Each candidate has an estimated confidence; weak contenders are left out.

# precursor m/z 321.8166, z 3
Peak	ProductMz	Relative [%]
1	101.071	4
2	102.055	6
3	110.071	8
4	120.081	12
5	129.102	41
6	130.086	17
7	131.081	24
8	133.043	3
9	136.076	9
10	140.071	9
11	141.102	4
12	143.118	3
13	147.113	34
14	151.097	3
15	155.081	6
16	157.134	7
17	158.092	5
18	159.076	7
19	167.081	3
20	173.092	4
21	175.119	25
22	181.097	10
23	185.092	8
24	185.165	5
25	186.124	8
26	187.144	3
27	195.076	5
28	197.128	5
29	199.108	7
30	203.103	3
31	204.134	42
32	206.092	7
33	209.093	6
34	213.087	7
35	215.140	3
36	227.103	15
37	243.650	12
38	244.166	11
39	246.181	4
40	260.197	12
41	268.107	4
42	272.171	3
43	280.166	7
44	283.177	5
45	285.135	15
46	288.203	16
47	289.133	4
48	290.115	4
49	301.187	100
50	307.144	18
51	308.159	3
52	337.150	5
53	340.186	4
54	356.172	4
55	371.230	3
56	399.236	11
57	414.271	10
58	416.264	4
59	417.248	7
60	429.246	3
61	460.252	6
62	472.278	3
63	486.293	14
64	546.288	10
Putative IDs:
#1 FHADSVC[Carbamidomethyl]K (0.90)
Mods: carbamidomethylation on C7
Chemical formula: C41H62N12O13S
Monoisotopic mass: 962.4280 Da
Mass error: -0.0 ppm
Bonds covered: 4 of 7
Stretches of unproven order: F1-H2, D4-V6
Fragment matches:
110.071  immonium H
120.081  immonium F
129.102  y1-H2O
130.086  y1-NH3
133.043  immonium C(cam)
147.113  y1
285.135  b2
289.133  y2-H2O
290.115  y2-NH3
307.144  y2
356.172  b3

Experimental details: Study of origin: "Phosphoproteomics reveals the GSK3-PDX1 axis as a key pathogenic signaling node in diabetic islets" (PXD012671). Species listed for the study: Homo sapiens and Mus musculus. The study maps proteome and phosphoproteome remodeling in pancreatic islets of obese diabetic mice versus controls and in human islets chronically exposed to high glucose, to identify signaling nodes such as GSK3-PDX1 that control insulin secretion. Only one human islet run is present here. Sample details: material: pancreatic islets. enzyme=trypsin. Mass spectrometer: Q Exactive. Fragmentation method: HCD.